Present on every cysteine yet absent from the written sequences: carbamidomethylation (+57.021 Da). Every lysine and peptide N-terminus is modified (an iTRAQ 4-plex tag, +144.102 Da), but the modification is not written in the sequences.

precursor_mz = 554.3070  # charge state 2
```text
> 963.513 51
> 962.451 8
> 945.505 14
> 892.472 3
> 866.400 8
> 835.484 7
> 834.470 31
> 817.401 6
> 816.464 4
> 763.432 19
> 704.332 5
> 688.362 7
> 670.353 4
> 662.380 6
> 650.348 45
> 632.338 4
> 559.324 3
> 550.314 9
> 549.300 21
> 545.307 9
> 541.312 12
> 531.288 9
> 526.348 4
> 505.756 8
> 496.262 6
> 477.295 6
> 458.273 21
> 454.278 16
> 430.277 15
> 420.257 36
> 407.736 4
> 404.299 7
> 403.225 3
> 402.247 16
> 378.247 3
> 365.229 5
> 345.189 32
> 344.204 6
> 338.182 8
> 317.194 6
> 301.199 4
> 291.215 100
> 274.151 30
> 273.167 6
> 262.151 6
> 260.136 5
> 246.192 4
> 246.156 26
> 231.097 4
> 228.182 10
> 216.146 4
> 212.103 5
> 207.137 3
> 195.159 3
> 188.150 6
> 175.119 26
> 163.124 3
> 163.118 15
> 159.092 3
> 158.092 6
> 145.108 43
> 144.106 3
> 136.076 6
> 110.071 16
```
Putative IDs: {"EALTEEK": "very high, 99%"}
Modified residues: only the fixed ones
Precursor mass error: -6.2 ppm
Matched intensity: 61%
From protein: Ubiquitin-like modifier-activating enzyme 1 (Uba1, Q02053)
Order taken from the database: none
Fragment ions: 291.22 = y1, 420.26 = y2, 549.30 = y3, 650.35 = y4, 763.43 = y5, 834.47 = y6, 274.15 = b1, 345.19 = b2, 458.27 = b3, 559.32 = b4, 688.36 = b5, 817.40 = b6, 402.25 = y2-H2O, 531.29 = y3-H2O, 632.34 = y4-H2O, 816.46 = y6-H2O, 541.31 = b4-H2O, 670.35 = b5-H2O, 246.16 = a1, 317.19 = a2, 430.28 = a3, 545.31 = precursor-H2O(2+), 231.10 = internal TE, 145.11 = intact tag

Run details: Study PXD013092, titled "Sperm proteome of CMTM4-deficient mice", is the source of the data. The sample under study is from Mus musculus. Conditions of this sample: material: sperm; itraq mix: Cmtm4 knockout and wild type. Enzymatic digestion was performed using trypsin. The experiment used Q Exactive as its mass spectrometer.